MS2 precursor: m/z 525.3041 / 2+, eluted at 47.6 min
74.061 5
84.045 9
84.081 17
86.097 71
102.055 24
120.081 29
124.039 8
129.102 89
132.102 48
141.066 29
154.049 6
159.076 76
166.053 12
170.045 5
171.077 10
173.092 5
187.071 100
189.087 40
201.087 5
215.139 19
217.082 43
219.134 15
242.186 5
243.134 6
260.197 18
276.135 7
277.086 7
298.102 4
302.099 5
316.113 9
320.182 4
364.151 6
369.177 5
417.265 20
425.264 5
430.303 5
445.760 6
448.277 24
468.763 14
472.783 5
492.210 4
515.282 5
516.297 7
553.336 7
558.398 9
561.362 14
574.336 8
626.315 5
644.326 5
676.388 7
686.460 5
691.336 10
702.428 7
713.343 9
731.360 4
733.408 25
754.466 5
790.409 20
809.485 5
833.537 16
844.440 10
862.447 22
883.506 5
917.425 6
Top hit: SEFQKAVKL (confidence 99%)
Elemental formula: C48H80N12O14
Matched intensity: 38%
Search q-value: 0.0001
Species: Homo sapiens
Order not shown by the fragments: S1-E2
Fragment annotation:
84.045 E-H2O immonium
84.081 K-NH3 immonium
86.097 L/I immonium
102.055 E immonium
120.081 F immonium
132.102 y1
189.087 a2
217.082 b2
242.186 y2-H2O
260.197 y2
364.151 b3
417.265 y7(2+)
430.303 y4
472.783 y8-H2O(2+)
492.210 b4
516.297 precursor-H2O(2+)
558.398 y5
686.460 y6
691.336 b6
790.409 b7

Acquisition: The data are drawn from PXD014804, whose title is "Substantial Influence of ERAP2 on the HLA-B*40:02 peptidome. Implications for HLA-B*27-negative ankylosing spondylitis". Source species: Homo sapiens. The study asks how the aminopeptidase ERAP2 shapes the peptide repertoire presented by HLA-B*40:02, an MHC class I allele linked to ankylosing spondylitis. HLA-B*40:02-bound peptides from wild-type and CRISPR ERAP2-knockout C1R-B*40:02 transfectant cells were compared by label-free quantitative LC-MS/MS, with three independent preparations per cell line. The sample: strain: HMy2.C1R transfected with HLA-B*40:02; material: B lymphoblastoid cells; extract: HLA class I-bound peptides (W6/32 immunoaffinity, acid elution). The peptides were analyzed without enzymatic digestion. Mass spectrometer Q Exactive, fragmentation HCD.